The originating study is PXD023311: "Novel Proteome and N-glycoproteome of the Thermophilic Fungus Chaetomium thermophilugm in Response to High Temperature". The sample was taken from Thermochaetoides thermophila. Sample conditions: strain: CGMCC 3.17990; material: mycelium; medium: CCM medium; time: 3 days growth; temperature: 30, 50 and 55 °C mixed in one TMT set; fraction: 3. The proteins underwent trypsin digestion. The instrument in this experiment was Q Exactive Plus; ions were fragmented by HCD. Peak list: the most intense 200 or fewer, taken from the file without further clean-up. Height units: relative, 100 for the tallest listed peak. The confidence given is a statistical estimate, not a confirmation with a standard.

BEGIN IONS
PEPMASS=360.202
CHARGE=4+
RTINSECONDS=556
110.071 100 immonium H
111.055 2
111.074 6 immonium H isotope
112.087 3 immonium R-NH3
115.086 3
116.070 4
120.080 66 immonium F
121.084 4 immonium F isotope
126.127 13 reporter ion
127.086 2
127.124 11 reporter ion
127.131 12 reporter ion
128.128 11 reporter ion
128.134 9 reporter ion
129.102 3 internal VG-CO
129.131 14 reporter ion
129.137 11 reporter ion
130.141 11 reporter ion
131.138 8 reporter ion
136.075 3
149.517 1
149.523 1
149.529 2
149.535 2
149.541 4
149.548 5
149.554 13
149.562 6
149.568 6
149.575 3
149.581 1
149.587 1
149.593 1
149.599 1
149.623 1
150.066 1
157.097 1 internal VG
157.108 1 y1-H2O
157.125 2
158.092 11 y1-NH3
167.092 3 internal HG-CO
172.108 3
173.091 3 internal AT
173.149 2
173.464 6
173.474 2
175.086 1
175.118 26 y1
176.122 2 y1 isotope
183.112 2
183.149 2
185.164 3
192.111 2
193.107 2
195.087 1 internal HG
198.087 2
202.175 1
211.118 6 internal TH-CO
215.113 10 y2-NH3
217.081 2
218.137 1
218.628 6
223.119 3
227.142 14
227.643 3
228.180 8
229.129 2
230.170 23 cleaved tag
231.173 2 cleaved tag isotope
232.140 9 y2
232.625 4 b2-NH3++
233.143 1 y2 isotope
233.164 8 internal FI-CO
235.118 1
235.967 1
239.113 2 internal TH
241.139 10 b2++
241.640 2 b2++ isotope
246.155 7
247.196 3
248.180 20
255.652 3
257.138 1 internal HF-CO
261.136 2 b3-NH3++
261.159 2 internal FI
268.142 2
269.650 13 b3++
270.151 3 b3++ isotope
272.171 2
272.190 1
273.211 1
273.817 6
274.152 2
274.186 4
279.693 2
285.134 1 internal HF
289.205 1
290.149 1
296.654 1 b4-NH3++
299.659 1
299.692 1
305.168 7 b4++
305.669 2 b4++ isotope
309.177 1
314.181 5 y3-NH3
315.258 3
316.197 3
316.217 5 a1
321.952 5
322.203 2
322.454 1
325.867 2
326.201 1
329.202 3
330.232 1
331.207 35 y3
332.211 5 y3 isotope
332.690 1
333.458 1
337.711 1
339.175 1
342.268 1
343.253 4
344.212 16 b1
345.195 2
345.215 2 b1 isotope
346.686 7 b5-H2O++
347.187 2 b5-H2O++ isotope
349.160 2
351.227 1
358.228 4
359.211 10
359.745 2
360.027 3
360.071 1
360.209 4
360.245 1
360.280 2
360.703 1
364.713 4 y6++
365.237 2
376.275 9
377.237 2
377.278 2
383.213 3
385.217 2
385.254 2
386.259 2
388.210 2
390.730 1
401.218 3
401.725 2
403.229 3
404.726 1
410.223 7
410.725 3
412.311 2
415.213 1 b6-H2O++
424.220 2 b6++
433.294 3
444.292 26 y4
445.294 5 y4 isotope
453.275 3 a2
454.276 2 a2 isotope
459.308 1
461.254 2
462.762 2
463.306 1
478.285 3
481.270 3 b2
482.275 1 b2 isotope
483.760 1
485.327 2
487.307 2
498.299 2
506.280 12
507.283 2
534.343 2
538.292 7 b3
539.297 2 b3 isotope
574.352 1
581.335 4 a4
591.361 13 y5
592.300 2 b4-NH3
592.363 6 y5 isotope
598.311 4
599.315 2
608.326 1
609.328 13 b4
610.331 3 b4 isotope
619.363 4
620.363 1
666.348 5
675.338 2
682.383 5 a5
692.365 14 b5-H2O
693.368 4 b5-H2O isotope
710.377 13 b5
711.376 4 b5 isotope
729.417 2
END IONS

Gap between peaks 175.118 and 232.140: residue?
The residue mass of glycine (G) is 57.021, which matches the gap of 57.022.

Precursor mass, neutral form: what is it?
1436.779 Da; that is (m/z − 1.00728) times 4.

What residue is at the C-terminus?
R, that is, arginine.

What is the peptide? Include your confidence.
#1 (tmt)-NHGATHFIVGR (prob. 0.99)

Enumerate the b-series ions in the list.
b1, b2, b3, b4, b5 and b6.

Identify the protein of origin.
Sulfate adenylyltransferase (MET3, G0S120, Chaetomium thermophilum), residues 346 to 356.

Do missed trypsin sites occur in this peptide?
No site was missed.